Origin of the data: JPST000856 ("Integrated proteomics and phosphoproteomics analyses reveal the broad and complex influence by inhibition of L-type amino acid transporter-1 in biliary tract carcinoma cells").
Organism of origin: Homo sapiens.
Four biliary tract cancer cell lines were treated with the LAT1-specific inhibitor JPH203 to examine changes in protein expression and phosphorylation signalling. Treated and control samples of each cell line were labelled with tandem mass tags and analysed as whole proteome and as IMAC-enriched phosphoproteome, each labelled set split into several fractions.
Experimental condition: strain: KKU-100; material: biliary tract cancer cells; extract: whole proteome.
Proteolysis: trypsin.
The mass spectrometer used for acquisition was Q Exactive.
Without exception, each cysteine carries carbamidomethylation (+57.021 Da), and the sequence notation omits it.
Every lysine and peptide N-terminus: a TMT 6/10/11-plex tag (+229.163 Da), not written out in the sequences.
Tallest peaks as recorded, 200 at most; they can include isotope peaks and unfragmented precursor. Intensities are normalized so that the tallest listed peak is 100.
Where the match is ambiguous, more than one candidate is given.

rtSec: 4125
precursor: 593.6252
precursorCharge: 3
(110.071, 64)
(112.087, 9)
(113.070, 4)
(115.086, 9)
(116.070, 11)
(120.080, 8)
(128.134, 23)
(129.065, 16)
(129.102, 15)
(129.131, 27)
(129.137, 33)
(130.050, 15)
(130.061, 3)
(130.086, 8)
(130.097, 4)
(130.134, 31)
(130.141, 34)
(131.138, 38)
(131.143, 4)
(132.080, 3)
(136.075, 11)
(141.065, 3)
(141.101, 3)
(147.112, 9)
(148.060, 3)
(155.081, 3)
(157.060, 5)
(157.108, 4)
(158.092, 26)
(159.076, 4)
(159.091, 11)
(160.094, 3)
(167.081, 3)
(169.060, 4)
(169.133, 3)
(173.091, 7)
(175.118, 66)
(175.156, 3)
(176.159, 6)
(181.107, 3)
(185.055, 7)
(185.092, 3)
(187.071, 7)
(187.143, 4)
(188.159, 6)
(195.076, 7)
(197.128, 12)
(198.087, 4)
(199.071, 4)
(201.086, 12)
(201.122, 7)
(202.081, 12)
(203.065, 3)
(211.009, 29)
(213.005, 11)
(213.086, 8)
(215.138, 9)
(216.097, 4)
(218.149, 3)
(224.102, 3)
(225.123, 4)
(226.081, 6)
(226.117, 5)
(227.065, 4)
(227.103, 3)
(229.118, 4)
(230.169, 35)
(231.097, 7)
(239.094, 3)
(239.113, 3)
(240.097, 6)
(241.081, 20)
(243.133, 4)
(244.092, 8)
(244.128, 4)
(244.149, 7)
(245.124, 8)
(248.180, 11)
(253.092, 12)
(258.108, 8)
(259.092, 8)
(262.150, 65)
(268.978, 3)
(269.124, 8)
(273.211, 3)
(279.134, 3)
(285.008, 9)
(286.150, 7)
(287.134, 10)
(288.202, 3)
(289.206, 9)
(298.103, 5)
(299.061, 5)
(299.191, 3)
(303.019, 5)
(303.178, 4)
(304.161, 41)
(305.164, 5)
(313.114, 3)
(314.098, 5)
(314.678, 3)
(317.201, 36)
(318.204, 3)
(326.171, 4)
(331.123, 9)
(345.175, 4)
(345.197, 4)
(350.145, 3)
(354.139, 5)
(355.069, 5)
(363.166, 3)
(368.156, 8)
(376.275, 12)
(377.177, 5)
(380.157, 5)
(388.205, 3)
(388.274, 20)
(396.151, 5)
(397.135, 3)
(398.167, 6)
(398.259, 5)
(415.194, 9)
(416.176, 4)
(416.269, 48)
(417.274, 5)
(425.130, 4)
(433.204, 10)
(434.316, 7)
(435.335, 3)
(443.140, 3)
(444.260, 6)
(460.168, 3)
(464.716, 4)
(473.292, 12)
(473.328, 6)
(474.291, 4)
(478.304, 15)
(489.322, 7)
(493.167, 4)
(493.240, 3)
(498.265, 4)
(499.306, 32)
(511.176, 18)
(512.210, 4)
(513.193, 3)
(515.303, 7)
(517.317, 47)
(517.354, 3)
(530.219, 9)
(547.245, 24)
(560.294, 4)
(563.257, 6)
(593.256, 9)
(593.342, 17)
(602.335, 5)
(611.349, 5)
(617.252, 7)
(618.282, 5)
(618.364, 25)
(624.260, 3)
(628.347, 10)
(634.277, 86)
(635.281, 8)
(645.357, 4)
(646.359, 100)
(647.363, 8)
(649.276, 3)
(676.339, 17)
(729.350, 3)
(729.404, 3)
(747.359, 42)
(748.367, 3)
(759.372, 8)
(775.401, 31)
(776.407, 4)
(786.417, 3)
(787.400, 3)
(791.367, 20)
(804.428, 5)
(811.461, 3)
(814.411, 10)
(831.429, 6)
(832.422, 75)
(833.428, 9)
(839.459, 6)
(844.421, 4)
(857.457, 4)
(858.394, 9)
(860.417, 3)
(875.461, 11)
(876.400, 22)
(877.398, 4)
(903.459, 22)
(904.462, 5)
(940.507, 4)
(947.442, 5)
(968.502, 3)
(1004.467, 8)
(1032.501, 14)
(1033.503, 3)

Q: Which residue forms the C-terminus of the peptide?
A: Arginine (R).

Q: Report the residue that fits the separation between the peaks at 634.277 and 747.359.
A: They sit 113.082 apart, and that matches leucine or isoleucine (L/I) (residue mass 113.084).

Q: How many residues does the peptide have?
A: A total of 14 residues.

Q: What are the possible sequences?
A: SVTEQ(deam)GAELSNEER (99%)

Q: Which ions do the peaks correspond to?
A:
| m/z | ion |
|---|---|
| 175.118 | y(1) +R |
| 304.161 | y(2) +E |
| 433.204 | y(3) +E |
| 547.245 | y(4) +N |
| 634.277 | y(5) +S |
| 747.359 | y(6) +L |
| 876.400 | y(7) +E |
| 947.442 | y(8) +A |
| 1004.467 | y(9) +G |
| 317.201 | b(1) +S |
| 416.269 | b(2) +V |
| 517.317 | b(3) +T |
| 646.359 | b(4) +E |
| 775.401 | b(5) +Q(deam) |
| 832.422 | b(6) +G |
| 903.459 | b(7) +A |
| 1032.501 | b(8) +E |
| 157.108 | y(1)-18 |
| 158.092 | y(1)-17 |
| 286.150 | y(2)-18 |
| 287.134 | y(2)-17 |
| 415.194 | y(3)-18 |
| 416.176 | y(3)-17 |
| 530.219 | y(4)-17 |
| 617.252 | y(5)-17 |
| 729.350 | y(6)-18 |
| 858.394 | y(7)-18 |
| 398.259 | b(2)-18 |
| 499.306 | b(3)-18 |
| 628.347 | b(4)-18 |
| 814.411 | b(6)-18 |
| 289.206 | a(1) |
| 388.274 | a(2) |
| 489.322 | a(3) |
| 618.364 | a(4) |
| 804.428 | a(6) |
| 875.461 | a(7) |
| 129.065 | int GA |
| 159.076 | int Q(deam)G-28 |
| 173.091 | int AE-28 |
| 187.071 | int Q(deam)G |
| 201.086 | int AE |
| 201.122 | int VT |
| 202.081 | int SN |
| 213.086 | int TE-18 |
| 215.138 | int EL-28 |
| 216.097 | int NE-28 |
| 225.123 | int EL-18 |
| 226.081 | int NE-18 |
| 231.097 | int TE |
| 241.081 | int EQ(deam)-18 |
| 243.133 | int EL |
| 244.092 | int NE |
| 258.108 | int Q(deam)GA |
| 259.092 | int EQ(deam) |
| 313.114 | int SNE-18 |
| 331.123 | int SNE |
| 460.168 | int SNEE |
| 112.087 | R-17 immonium |
| 230.169 | cleaved tag |
| 128.134 | tag reporter |
| 129.131 | tag reporter |
| 129.137 | tag reporter |
| 130.134 | tag reporter |
| 130.141 | tag reporter |
| 131.138 | tag reporter |
| 131.143 | tag reporter |
| 305.164 | y(2) iso1 |
| 318.204 | b(1) iso1 |
| 417.274 | b(2) iso1 |
| 635.281 | y(5) iso1 |
| 647.363 | b(4) iso1 |
| 748.367 | y(6) iso1 |
| 776.407 | b(5) iso1 |
| 833.428 | b(6) iso1 |
| 877.398 | y(7) iso1 |
| 904.462 | b(7) iso1 |
| 1033.503 | b(8) iso1 |

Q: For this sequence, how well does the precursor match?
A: Theory gives m/z 593.6250; the error is then +0.3 ppm.

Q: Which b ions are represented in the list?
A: b1, b2, b3, b4, b5, b6, b7 and b8.

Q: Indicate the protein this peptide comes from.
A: 14-3-3 protein zeta/delta (YWHAZ, P63104), residues 28 to 41.